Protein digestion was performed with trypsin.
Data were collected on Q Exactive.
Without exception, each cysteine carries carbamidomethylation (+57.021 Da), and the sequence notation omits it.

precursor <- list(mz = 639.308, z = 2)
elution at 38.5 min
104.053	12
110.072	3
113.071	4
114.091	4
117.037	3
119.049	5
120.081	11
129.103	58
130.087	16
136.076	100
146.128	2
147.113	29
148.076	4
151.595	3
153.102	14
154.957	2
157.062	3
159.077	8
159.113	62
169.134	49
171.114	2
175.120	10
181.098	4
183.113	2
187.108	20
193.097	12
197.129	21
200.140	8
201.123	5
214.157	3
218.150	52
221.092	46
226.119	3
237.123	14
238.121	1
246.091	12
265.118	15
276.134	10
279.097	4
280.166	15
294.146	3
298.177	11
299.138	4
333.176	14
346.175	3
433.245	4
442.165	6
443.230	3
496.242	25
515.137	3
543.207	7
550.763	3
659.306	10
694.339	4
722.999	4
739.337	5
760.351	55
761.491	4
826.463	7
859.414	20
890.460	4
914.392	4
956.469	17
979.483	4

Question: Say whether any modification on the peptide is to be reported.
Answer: No.

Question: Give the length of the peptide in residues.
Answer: Length: 11 residues.

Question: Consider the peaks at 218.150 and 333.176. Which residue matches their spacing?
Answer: gap=115.026; residue=aspartate (D); residue mass=115.027

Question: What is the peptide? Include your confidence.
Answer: YGTPVTYYDAK
Conf.: secure

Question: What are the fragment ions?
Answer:
mz,ion
136.08,immonium Y
129.10,y1-18
760.35,y6
218.15,y2
169.13,internal PV-28
221.09,b2
147.11,y1
496.24,y4
197.13,internal PV
859.41,y7
956.47,y8
130.09,y1-17
265.12,internal TY
280.17,internal TPV-18
237.12,internal TY-28
333.18,y3
193.10,a2
298.18,internal TPV
659.31,y5
200.14,y2-18
159.08,internal GT
543.21,internal TYYD
442.17,internal YYD
201.12,y2-17
279.10,internal YD
294.15,a3

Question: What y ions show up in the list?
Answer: y1, y2, y3, y4, y5, y6, y7 and y8.